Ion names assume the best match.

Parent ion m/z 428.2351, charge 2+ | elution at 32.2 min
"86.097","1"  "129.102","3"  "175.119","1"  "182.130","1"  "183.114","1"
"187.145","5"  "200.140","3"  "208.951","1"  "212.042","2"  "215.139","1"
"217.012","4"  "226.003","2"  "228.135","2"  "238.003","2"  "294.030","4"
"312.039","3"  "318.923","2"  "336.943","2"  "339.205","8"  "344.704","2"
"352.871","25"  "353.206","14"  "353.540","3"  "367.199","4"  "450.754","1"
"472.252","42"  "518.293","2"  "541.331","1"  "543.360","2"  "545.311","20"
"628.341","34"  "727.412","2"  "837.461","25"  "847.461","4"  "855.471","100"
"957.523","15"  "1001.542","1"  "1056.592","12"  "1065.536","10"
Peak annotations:
- 175.12: y1
- 200.14: a2
- 228.14: b2
- 367.20: b4-NH3
- 472.25: y4
- 628.34: y6
- 727.41: y7
- 855.47: p
Suggested sequence: QVGVPAER - almost certain
Modified residues: none
Chemical formula: C36H62N12O12
Calculated monoisotopic mass: 854.4610 Da
Precursor mass error: -6.3 ppm
Share of listed intensity explained: 51%
Bond coverage: 4 of 7
Neutral mass: 854.456 Da

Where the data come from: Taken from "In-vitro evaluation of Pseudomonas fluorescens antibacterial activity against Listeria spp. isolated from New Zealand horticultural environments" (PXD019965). Species of origin: Pseudomonas fluorescens. Sample details: material: cells; medium: BHI broth; time: 24 h growth; extract: whole-cell lysate, tryptic digest. Digestion protease: trypsin. Spectra from TripleTOF 6600.